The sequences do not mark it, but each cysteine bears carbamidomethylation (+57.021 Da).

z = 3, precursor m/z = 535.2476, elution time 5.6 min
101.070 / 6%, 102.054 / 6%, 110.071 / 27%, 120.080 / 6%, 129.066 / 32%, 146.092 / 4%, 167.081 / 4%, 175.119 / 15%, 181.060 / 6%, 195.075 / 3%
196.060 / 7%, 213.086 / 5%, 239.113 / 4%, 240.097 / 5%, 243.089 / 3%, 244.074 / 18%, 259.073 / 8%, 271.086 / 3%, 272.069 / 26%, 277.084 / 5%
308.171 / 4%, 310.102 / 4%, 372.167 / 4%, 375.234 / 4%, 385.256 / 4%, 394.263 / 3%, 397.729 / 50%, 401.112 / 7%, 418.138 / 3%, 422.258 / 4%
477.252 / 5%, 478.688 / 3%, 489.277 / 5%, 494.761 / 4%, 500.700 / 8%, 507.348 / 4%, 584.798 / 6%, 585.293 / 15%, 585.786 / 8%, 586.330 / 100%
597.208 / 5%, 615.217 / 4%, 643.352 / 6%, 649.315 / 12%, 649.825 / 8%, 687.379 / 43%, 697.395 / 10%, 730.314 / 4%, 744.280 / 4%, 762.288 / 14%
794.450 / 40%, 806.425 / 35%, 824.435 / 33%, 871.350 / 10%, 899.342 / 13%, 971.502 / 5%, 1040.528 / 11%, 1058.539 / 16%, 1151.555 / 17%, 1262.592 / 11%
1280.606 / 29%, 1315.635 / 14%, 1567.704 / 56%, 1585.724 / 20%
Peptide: QCEQSFHTPNSLR, probability 99%
Formula: C66H102N22O23S
Theoretical neutral mass: 1602.7209 Da
Share of listed intensity explained: 53%
Cleavages seen: 10 of 12
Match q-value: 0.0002
Precursor neutral mass: 1602.721 Da
Residues whose order the peaks leave open: Q1-C2, S11-L12
Labelled peaks: y1 175.119 | y3 375.234 | y4 489.277 | y5 586.330 | y6 687.379 | y7 824.435 | y8 971.502 | y9 1058.539 | y11 1315.635 | b3 418.138 | y7-H2O 806.425 | y8-H2O++ 477.252 | y9-H2O 1040.528 | y10-H2O++ 584.798 | y10-NH3++ 585.293 | y11-H2O++ 649.315 | b2-H2O 271.086 | b2-NH3 272.069 | b3-NH3 401.112 | b5-H2O 615.217 | b6-H2O 762.288 | b7-H2O 899.342 | b8-H2O++ 500.700 | a1 101.070 | internal-HT 239.113 | internal-SFH 372.167 | imm E 102.054 | imm H 110.071 | imm F 120.080

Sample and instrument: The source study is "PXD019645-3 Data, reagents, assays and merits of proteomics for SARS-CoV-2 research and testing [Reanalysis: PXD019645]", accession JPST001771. Enzyme used for proteolysis: trypsin. Instrument | Orbitrap Fusion Lumos.